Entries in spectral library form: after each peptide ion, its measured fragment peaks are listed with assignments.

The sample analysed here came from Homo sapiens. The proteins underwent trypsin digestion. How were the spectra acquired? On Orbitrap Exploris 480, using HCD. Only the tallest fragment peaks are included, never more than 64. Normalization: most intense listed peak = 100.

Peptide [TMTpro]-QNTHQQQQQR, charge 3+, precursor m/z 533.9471
110.071 100 imm(H)
112.051 37
112.087 8 imm(R-NH3)
116.071 5
136.062 33
146.093 4
149.046 4
152.057 8
155.094 4
156.052 9
158.093 7 y1-NH3
175.119 19 y1
195.077 5
203.143 4
211.119 4
222.088 4
239.095 6
257.125 5 QQ internal
266.125 6 HQ internal
276.254 4
286.151 5 y2-NH3
302.185 5
303.179 9 y2
305.215 7 intact tag
307.949 4
308.242 5
312.063 5
322.242 5
351.130 5
355.881 4
360.845 4
367.175 5 THQ internal
368.157 5
379.216 8
385.183 5 QQQ internal
390.814 4
393.217 6 b4++
393.713 4
402.230 10
405.278 6 a1
414.210 8 y3-NH3
425.750 4
431.236 7 y3
433.274 15 b1
457.746 9
535.657 6
547.316 20 b2
559.295 9 y4
560.300 10
630.358 5 b3-H2O
648.364 15 b3
671.332 6
687.354 15 y5
723.859 4
745.561 4
782.376 5
798.400 5
799.391 13
815.411 20 y6
816.419 20 y6 iso1
1101.826 4
1168.564 5
1171.188 9
1627.263 4
Reliability: 99%

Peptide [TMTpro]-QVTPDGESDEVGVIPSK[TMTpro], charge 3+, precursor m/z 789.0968
110.071 10
136.062 6
136.076 10
152.057 8
172.072 6
175.119 11
201.123 7 VT internal
203.066 8 SD internal
213.087 8 PD internal
214.119 5
229.118 9 EV internal
230.170 20
245.077 11 DE internal
283.104 7
302.193 8
305.214 14 intact tag
318.206 15 y3++
332.109 8 ESD internal
337.711 12
373.230 8
388.288 5
399.151 15 PDGE internal
418.299 17
433.273 20 b1
451.320 30 y1
474.263 6
475.320 5
532.342 33 b2
538.352 18 y2
539.258 7
580.819 7
583.200 11
590.384 7
601.210 15 PDGESD internal
603.378 8
604.361 9
615.379 7 b3-H2O
632.387 6
633.389 96 b3
635.405 100 y3
674.416 14
719.390 10
730.253 8
745.453 9
748.489 15 y4
756.892 18
805.476 16
816.489 11
833.432 41
845.468 16 b5
876.557 5
877.558 8
901.347 6
902.490 6 b6
946.518 8
1031.533 22 b7
1060.560 13
1061.562 18
1064.411 6
1118.567 5 b8
1233.592 8 b9
1354.649 7
1355.652 17
1362.636 9 b10
Reliability: 99%

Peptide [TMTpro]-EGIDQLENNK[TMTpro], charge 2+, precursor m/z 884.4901
110.071 22
112.051 28
121.029 8
136.062 46
138.055 77
144.065 11
152.057 63
167.034 8
168.066 27
173.150 14
175.119 12
186.076 16
204.087 54
230.170 100
244.093 9
248.194 8
262.151 8
274.092 17
305.214 70 intact tag
312.049 18
330.060 7
388.288 27
392.246 40
406.262 16 a1
433.273 7
434.257 58 b1
451.320 54 y1
463.283 8 a2
477.335 9
491.278 37 b2
505.331 18
508.341 7
565.363 31 y2
576.367 22 a3
595.373 7
604.363 29 b3
606.377 9
634.373 70
679.405 44 y3
719.389 90 b4
769.441 21
797.436 43
808.447 30 y4
819.454 10 a5
847.447 50 b5
856.472 17
875.979 7 parent-NH3++
921.535 18 y5
932.536 8 a6
960.533 29 b6
1032.562 12 y6-NH3
1049.591 18 y6
1089.577 27 b7
1164.619 10 y7
1203.614 14 b8
1317.669 10 b9
1334.731 9 y9
1538.819 9
1593.827 9
1594.835 10
1595.835 20
1610.851 16
1611.852 24
1612.857 42
Reliability: 99%

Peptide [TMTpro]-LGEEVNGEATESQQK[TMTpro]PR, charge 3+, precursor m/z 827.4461
110.071 9
112.051 45
136.062 75
138.055 9
152.057 100
156.052 8
173.150 9
175.119 27 y1
187.071 16
230.170 69
255.145 10 y2-NH3
272.172 37 y2
305.214 42 intact tag
312.049 17
316.114 9 GEE internal
388.287 12
390.304 21 a1
392.246 8
418.298 43 b1
451.320 13
475.320 10 b2
502.272 9
506.289 9
524.314 11 y6++
593.320 41
604.362 27 b3
636.364 35
646.349 16
664.358 93
674.879 12 y9++
704.472 14 y3
705.410 12 a4
732.414 8
733.405 60 b4
767.911 11 y11++
794.935 50
799.427 38
824.933 9 y12++
832.473 26 b5
946.515 9 b6
960.587 11 y5
1032.021 9 y16++
1047.623 28 y6
1098.589 11
1132.582 9 b8
1153.594 9
1154.596 22
1162.105 12
1162.604 37
1176.661 10 y7
1277.717 24 y8
1348.752 27 y9
1379.696 12
1431.734 17
1432.740 27
1433.739 32
1434.747 36
1496.742 9
1497.745 10
1498.749 13
1534.813 24 y11
1648.856 21 y12
2168.076 10
2170.092 17
Reliability: 99%